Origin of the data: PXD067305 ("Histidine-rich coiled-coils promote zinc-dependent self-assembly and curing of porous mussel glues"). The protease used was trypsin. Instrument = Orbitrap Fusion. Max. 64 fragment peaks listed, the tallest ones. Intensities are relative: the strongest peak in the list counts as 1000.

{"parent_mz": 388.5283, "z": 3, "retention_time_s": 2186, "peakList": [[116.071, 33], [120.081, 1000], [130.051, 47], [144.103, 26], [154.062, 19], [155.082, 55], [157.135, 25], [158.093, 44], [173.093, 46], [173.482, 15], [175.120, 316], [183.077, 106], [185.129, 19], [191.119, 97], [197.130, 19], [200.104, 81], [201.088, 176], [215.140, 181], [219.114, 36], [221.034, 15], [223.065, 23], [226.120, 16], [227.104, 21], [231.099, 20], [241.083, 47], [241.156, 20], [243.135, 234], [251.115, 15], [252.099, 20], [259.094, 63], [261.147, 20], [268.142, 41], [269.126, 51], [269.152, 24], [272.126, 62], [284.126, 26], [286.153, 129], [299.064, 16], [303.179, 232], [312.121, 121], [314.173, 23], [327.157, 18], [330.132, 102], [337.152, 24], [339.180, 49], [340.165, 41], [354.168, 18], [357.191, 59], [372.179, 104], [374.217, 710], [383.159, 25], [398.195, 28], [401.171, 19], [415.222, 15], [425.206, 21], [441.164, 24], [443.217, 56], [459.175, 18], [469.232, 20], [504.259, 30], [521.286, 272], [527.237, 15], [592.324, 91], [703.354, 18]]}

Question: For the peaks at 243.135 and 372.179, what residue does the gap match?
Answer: The separation is 129.044, consistent with glutamate (E) at residue mass 129.043.

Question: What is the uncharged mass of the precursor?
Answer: 1162.563 Da, i.e. (m/z − 1.00728) × 3.

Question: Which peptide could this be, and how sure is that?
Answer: LEEAEAFAQR (very high, 99%)

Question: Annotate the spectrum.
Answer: 175.120 -> y1+, 303.179 -> y2+, 374.217 -> y3+, 521.286 -> y4+, 261.147 -> y4++, 592.324 -> y5+, 243.135 -> b2+, 372.179 -> b3+, 443.217 -> b4+, 158.093 -> y1-NH3+, 286.153 -> y2-NH3+, 357.191 -> y3-NH3+, 504.259 -> y4-NH3+, 703.354 -> y6-H2O+, 354.168 -> b3-H2O+, 425.206 -> b4-H2O+, 215.140 -> a2+, 415.222 -> a4+, 173.093 -> int. EA-CO, 183.077 -> int. EA-H2O, 191.119 -> int. AF-CO, 200.104 -> int. AQ, 201.088 -> int. EA, 219.114 -> int. AF, 231.099 -> int. EE-CO, 241.083 -> int. EE-H2O, 259.094 -> int. EE, 272.126 -> int. AEA, 312.121 -> int. EEA-H2O, 330.132 -> int. EEA, 401.171 -> int. EAEA, 459.175 -> int. EEAE, 120.081 -> immonium F

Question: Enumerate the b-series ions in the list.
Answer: b2, b3 and b4.

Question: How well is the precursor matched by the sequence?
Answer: theoretical_mz=388.5279; error=+1.0 ppm.

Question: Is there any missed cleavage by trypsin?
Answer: None.